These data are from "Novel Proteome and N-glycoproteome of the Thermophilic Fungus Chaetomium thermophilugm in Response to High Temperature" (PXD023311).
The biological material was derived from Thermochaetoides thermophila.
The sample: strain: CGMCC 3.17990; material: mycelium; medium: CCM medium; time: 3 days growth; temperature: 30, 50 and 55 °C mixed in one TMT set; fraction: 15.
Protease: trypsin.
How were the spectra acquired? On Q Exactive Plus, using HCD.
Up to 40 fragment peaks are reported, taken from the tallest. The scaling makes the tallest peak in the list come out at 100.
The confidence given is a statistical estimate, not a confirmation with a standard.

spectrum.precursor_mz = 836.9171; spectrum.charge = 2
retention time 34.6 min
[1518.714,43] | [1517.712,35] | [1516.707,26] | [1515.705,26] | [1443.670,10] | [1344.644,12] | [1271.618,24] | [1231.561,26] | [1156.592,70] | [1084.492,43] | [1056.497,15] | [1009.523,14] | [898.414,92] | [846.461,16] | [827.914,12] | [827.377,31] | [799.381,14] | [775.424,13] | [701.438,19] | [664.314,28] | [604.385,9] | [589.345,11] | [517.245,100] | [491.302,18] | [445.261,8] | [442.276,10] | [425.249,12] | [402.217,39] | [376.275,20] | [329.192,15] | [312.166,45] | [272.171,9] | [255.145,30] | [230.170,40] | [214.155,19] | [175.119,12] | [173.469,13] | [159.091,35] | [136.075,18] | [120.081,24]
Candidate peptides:
1) [TMT6plex]-GDDFYAWFLGPR (99%)
Modified residues: a TMT 6/10/11-plex tag on the N-terminus; Precursor error: -3.1 ppm; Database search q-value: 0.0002; Protein's organism: Chaetomium thermophilum; Observed mass: 1671.820 Da; Order not fixed by the main ion series: G1-D2
Fragment annotation: y1 = 175.119 | y2 = 272.171 | y3 = 329.192 | y4 = 442.276 | y5 = 589.345 | y6 = 775.424 | y7 = 846.461 | y8 = 1009.523 | y9 = 1156.592 | y10 = 1271.618 | b2 = 402.217 | b3 = 517.245 | b4 = 664.314 | b5 = 827.377 | b6 = 898.414 | b7 = 1084.492 | b8 = 1231.561 | b9 = 1344.644 | y2-NH3 = 255.145 | y3-NH3 = 312.166 | y4-NH3 = 425.249 | a5 = 799.381 | a7 = 1056.497 | prec-H2O 2+ = 827.914 | immonium F = 120.081 | immonium Y = 136.075 | immonium W = 159.091 | whole tag = 230.170